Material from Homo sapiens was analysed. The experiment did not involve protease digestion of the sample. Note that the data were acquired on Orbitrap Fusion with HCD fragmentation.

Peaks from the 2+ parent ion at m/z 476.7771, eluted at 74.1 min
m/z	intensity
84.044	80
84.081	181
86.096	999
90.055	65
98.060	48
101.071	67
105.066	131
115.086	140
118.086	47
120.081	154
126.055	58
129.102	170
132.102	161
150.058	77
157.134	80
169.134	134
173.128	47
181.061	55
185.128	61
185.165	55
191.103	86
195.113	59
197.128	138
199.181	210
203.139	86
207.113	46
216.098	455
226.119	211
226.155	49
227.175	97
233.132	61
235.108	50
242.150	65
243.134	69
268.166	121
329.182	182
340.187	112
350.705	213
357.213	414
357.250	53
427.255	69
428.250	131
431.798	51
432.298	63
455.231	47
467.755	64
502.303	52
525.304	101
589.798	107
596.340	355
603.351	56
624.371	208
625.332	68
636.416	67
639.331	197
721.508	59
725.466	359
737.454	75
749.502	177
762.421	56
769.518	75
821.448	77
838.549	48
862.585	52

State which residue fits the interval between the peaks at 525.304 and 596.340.
The match is alanine (A): gap 71.036, residue mass 71.037.

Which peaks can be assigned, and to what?
132.102 → y1
357.213 → y3
428.250 → y4
624.371 → y6
737.454 → y7
216.098 → b2
329.182 → b3
525.304 → b5
596.340 → b6
821.448 → b8
242.150 → y2-H2O
243.134 → y2-NH3
340.187 → y3-NH3
169.134 → internal-PV-CO
197.128 → internal-PV
226.119 → internal-PQ
268.166 → internal-PVA
84.044 → Imm-Q-NH3
86.096 → Imm-L/I
101.071 → Imm-Q

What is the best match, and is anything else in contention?
SQLPVAPQL (very strong)

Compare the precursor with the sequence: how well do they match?
The error is +0.8 ppm relative to the theoretical m/z of 476.7767.

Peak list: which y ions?
y1, y3, y4, y6 and y7.

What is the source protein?
Protein Bop (RTL10, Q7L3V2), residues 201 to 209.

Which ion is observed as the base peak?
m/z 86.096 is due to Imm-L/I, that is, the immonium ion of leucine or isoleucine.